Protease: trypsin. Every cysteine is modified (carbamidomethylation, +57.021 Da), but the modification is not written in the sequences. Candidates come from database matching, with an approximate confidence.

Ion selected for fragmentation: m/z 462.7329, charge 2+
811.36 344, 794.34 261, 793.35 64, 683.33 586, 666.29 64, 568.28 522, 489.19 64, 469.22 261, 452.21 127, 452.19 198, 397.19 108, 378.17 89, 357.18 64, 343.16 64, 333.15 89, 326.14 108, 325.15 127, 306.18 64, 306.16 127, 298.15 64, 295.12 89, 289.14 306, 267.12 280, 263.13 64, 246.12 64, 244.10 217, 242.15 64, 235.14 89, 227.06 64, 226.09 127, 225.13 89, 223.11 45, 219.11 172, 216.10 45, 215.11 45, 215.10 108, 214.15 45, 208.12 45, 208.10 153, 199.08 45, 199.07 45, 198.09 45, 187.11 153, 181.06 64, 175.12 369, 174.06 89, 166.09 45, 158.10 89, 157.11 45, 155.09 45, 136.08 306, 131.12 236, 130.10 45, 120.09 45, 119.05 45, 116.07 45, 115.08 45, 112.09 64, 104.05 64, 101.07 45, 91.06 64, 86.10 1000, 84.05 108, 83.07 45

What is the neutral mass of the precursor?
(m/z − 1.00728) × 2 = 923.451 Da.

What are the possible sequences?
IQDVYMR
Conf.: high

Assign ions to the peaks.
175.12 [y1+] | 306.16 [y2+] | 469.22 [y3+] | 568.28 [y4+] | 683.33 [y5+] | 811.36 [y6+] | 242.15 [b2+] | 357.18 [b3+] | 157.11 [y1-H2O+] | 158.10 [y1-NH3+] | 289.14 [y2-NH3+] | 452.19 [y3-NH3+] | 666.29 [y5-NH3+] | 333.15 [y5-H2O++] | 793.35 [y6-H2O+] | 794.34 [y6-NH3+] | 397.19 [y6-H2O++] | 225.13 [b2-NH3+] | 214.15 [a2+] | 215.10 [int(DV)] | 216.10 [int(QD-CO)] | 235.14 [int(VY-CO)] | 244.10 [int(QD)] | 263.13 [int(VY)] | 343.16 [int(QDV)] | 101.07 [imm Q] | 104.05 [imm M]

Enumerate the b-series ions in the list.
b2 and b3.

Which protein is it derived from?
Outer membrane protein assembly factor BamA (bamA, O25369, Helicobacter pylori), residues 272 to 278.